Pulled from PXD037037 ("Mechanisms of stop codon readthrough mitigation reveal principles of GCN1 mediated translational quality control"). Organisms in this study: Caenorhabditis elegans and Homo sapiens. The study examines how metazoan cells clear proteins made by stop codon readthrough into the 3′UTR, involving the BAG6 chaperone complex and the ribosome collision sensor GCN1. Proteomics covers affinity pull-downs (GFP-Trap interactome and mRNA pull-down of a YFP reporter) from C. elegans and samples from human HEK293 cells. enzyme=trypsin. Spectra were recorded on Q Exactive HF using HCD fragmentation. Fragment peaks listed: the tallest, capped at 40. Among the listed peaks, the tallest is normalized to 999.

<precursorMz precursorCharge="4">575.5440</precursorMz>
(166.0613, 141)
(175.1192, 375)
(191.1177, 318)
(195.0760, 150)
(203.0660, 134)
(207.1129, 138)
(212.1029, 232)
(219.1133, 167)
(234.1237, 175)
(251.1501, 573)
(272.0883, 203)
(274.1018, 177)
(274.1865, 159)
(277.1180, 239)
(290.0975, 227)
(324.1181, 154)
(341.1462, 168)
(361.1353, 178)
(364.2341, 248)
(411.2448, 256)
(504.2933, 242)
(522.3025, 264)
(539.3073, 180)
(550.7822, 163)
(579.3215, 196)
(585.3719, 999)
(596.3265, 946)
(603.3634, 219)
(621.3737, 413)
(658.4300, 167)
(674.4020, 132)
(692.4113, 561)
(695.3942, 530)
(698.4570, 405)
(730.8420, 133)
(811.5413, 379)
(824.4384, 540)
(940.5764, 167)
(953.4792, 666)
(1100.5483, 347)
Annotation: 175.1192 (y1 +R), 274.1865 (y2 +V), 411.2448 (y3 +H), 539.3073 (y4 +Q), 596.3265 (y5 +G), 695.3942 (y6 +V), 824.4384 (y7 +E), 953.4792 (y8 +E), 1100.5483 (y9 +F), 550.7822 (y9^2+), 730.8420 (y13^2+), 251.1501 (b2 +IH), 364.2341 (b3 +L), 522.3025 (b5 +GT), 621.3737 (b6 +V), 692.4113 (b7 +A), 504.2933 (b5-H2O), 603.3634 (b6-H2O), 674.4020 (b7-H2O), 191.1177 (int. AF-CO), 203.0660 (int. SD), 219.1133 (int. AF), 272.0883 (int. SSD-H2O), 274.1018 (int. SDA), 277.1180 (int. FE), 290.0975 (int. SSD), 361.1353 (int. SSDA)
Putative peptide: IHLGTVAFSSDAFEEVGQHVR
Confidence in the match: confident
PTMs: none | Mass error: +3.3 ppm | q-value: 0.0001 | Source protein: Probable phospholipid-transporting ATPase tat-5 (tat-5, G5EBH1) | Position in protein: 457-477 | Protein's organism: Caenorhabditis elegans | Residues whose order the peaks leave open: I1-H2, G4-T5, S9-A12
Likely also present: NPELLPLISR (2+), giving 212.1029 (b2), 341.1462 (b3), 585.3719 (y5), 698.4570 (y6), 811.5413 (y7), 940.5764 (y8)